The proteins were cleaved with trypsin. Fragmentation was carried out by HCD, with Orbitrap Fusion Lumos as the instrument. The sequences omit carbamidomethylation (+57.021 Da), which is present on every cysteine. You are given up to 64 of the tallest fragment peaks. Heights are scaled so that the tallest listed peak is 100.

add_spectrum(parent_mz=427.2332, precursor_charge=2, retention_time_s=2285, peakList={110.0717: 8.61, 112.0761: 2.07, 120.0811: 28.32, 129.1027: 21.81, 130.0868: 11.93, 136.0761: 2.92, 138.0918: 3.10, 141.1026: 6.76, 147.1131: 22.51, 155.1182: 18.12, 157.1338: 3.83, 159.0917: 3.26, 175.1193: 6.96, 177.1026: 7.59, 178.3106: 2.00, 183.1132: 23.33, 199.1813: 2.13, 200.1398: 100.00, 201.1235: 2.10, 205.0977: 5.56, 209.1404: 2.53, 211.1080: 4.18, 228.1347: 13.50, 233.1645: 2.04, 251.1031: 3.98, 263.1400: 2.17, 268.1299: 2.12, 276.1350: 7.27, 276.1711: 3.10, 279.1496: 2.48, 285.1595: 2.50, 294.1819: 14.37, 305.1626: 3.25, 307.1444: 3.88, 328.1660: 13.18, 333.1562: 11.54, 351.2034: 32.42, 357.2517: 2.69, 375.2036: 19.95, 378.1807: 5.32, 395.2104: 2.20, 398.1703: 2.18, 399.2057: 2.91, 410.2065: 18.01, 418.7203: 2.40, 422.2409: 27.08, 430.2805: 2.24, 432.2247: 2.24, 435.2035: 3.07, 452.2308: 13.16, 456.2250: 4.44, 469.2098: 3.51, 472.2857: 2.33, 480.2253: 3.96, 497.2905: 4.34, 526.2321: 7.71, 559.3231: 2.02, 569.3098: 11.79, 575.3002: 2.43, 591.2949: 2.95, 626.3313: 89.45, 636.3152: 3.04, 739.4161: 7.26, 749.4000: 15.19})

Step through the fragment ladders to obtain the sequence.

Precursor at m/z 427.2332 and 2+, hence neutral mass 852.452 Da.

Starting from water plus a proton (19.018), the y series reads from the C-terminus:
y1 147.1131: +128.0953 = K
y2 294.1819: +147.0688 = F
y3 351.2034: +57.0215 = G
y4 422.2409: +71.0375 = A
y5 569.3098: +147.0689 = F
y6 626.3313: +57.0215 = G
y7 739.4161: +113.0848 = L/I
Final y -> MH+: 114.04 = N

b-ion series, N-terminus onward, starting at 1.007 (a proton):
b2 228.1347: +227.1274 = a mass that would fit A + R, or L/I + N, or Q + V
b3 285.1595: +57.0248 = G
b4 432.2247: +147.0652 = F

Record: peptide NLGFAGFK, matched; mass 852.449 Da, calculated. Caveat: nothing in these steps tells L from I.

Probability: 99%
Marked peaks: 200.1398 -> a2; 626.3313 -> y6; 351.2034 -> y3; 120.0811 -> imm. F; 422.2409 -> y4; 147.1131 -> y1; 129.1027 -> y1-H2O; 294.1819 -> y2; 228.1347 -> b2; 130.0868 -> y1-NH3; 569.3098 -> y5; 333.1562 -> int(GFAG); 177.1026 -> int(GF-CO); 276.1350 -> int(GFA); 739.4161 -> y7; 205.0977 -> int(GF); 211.1080 -> b2-NH3; 276.1711 -> y2-H2O; 285.1595 -> b3; 418.7203 -> precursor-NH3++; 432.2247 -> b4; 268.1299 -> b3-NH3